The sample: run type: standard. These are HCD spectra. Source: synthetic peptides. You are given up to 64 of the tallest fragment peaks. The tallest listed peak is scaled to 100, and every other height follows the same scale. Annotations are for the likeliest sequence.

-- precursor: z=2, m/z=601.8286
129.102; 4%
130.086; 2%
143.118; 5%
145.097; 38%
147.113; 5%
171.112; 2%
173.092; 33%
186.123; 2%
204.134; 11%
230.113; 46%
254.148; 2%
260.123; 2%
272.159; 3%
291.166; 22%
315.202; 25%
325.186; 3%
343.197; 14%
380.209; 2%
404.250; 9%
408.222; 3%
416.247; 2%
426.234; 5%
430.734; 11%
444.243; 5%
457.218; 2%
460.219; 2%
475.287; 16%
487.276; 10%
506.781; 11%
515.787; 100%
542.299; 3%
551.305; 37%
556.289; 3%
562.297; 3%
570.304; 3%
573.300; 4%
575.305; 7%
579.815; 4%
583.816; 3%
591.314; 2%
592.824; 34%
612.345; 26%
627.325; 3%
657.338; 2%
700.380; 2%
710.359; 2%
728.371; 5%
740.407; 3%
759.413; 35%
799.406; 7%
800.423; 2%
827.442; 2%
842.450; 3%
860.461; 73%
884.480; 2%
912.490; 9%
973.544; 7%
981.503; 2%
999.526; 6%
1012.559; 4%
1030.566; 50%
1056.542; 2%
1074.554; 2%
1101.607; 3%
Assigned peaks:
ion	m/z
y1-H2O	129.102
y1-NH3	130.086
internal GL-CO	143.118
a2	145.097
y1	147.113
internal GL	171.112
b2	173.092
y2-H2O	186.123
y2	204.134
b3	230.113
internal GLT-H2O	254.148
internal GLT	272.159
y3	291.166
a4	315.202
b4-H2O	325.186
b4	343.197
y7^2+	380.209
y4	404.250
a5	416.247
b5-H2O	426.234
y8^2+	430.734
b5	444.243
internal TFHA	457.218
y5	475.287
y9^2+	487.276
y10-H2O^2+	506.781
y10^2+	515.787
y11-H2O^2+	542.299
y11^2+	551.305
b6-H2O	573.300
b6	591.314
precursor-H2O^2+	592.824
y6	612.345
a7	700.380
b7-H2O	710.359
b7	728.371
y7	759.413
b8	799.406
y8-H2O	842.450
y8	860.461
b9	912.490
y9	973.544
b10	999.526
y10-H2O	1012.559
y10	1030.566
b11	1056.542
y11	1101.607
What it could be:
- TAGLTFHALSGK [0.99]
Chemical formula: C54H87N15O16; Mass error: -2.4 ppm; Intensity explained: 94%; Bond coverage: 11 of 11; Measured neutral mass: 1201.643 Da; Residues the ladder does not order: none